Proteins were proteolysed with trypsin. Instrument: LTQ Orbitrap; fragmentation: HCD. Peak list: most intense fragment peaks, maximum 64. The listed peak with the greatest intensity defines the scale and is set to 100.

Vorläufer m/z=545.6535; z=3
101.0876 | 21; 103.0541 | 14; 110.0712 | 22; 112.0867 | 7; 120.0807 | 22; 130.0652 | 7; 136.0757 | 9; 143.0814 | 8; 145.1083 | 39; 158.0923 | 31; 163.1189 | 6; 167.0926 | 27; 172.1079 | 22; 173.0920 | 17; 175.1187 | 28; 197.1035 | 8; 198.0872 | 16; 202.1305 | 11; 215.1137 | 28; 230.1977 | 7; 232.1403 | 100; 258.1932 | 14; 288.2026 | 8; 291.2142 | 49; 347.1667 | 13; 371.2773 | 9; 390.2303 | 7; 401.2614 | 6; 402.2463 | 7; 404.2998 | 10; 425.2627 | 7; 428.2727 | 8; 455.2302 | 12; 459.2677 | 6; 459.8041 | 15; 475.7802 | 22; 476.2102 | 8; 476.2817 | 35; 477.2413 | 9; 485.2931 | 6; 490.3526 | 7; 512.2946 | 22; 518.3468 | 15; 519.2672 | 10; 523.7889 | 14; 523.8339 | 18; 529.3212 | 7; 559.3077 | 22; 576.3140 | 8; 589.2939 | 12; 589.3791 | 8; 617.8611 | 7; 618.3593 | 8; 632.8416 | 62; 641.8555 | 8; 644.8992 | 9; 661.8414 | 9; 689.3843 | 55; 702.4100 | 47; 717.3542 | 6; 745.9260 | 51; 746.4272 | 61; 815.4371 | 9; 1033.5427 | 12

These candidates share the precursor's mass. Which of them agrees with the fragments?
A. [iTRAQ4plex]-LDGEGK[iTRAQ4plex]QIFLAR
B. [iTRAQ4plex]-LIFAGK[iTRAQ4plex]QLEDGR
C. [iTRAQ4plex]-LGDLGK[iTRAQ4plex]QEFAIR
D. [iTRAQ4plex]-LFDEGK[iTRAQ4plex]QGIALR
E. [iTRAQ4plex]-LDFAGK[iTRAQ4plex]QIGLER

B. Matching b and y ions: 3 for A, 18 for B, 4 for C, 4 for D and 3 for E.

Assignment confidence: very strong
Matched peaks: y2 232.14; y10++ 632.84; y11++ 689.38; b10++ 702.41; tag ion 145.11; y1-NH3 158.09; y2-NH3 215.11; y1 175.12; immonium F 120.08; y9++ 559.31; b7++ 523.83; b3 518.35; b6++ 459.80; b1 258.19; y8++ 523.79; y3 347.17; y5 589.29; b2 371.28; b9++ 644.90; y4 476.21; b4 589.38; a1 230.20; immonium R-NH3 112.09; a3 490.35; int(AGK[iTRAQ4plex]Q) 529.32; y6 717.35; int(K[iTRAQ4plex]Q) 401.26